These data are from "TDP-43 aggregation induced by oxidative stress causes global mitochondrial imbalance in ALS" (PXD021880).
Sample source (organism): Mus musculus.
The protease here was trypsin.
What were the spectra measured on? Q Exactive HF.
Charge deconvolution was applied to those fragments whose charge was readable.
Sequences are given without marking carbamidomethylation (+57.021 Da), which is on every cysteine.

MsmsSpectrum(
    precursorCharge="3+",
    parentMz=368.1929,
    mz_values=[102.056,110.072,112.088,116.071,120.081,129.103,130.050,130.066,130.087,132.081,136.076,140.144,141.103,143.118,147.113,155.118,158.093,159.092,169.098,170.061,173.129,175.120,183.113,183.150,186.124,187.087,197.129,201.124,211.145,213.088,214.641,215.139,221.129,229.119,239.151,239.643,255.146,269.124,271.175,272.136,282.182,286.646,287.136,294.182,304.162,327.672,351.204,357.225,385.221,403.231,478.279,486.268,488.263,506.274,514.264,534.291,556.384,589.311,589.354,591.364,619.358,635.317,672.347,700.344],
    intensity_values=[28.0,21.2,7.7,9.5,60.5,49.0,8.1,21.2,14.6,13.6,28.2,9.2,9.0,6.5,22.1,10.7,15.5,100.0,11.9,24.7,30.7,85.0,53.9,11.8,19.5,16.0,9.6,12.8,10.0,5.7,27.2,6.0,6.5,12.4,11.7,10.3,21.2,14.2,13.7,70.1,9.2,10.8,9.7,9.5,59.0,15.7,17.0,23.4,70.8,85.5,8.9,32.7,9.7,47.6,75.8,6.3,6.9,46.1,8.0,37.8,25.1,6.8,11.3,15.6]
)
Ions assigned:
ion	m/z
E immonium	102.056
R-NH3 immonium	112.088
y1-NH3	158.093
W immonium	159.092
y1	175.120
internal DL-CO	201.124
internal DL	229.119
b2	272.136
y4-NH3^2+	286.646
y2-NH3	287.136
y2	304.162
a3	357.225
b3	385.221
y3	403.231
a4	486.268
b4	514.264
y4	589.311
a5	672.347
b5	700.344
ID: RDLEWVER (confidence 0.99)
Modified residues: none; Intensity explained: 49%; Bond coverage: 6 of 7; Protein match: Probable rRNA-processing protein EBP2 (Ebna1bp2, Q9D903); Location: 62-69; Protein's organism: Mus musculus; Measured neutral mass: 1101.557 Da